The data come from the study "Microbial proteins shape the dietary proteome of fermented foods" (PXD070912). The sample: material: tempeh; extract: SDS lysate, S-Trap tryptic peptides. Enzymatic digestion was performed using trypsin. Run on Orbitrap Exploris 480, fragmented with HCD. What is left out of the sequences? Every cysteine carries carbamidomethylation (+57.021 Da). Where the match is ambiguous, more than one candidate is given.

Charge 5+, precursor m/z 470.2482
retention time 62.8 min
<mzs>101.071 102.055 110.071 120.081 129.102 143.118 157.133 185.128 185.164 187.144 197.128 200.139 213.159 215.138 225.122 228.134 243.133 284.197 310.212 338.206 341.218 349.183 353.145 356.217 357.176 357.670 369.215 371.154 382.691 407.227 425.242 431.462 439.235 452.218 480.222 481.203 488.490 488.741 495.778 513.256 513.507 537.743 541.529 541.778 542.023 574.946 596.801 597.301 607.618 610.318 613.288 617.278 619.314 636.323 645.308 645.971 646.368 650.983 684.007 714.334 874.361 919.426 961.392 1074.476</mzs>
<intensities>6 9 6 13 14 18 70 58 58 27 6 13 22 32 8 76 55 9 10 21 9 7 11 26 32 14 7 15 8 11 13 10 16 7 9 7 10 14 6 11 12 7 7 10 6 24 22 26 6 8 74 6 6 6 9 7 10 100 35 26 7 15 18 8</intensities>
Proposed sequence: IALVIDGRGHLQISCPHMSSR (confidence 99%)
Mass error: -0.1 ppm; Intensity explained: 48%; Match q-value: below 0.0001; Precursor neutral mass: 2346.205 Da; Order not fixed by the main ion series: I1-A2, G7-Q12, S19-R21
Peak assignments: 101.07 imm. Q; 110.07 imm. H; 157.13 a2; 185.13 b2; 185.16 int LV-CO; 213.16 int LV; 284.20 int ALV; 349.18 y3; 357.67 y6 2+; 480.22 y4; 481.20 y8 2+; 537.74 y9 2+; 574.95 y15 3+; 613.29 y16 3+; 617.28 y5; 650.98 y17 3+; 684.01 y18 3+; 714.33 y6; 874.36 y7; 919.43 y16 2+; 961.39 y8; 1074.48 y9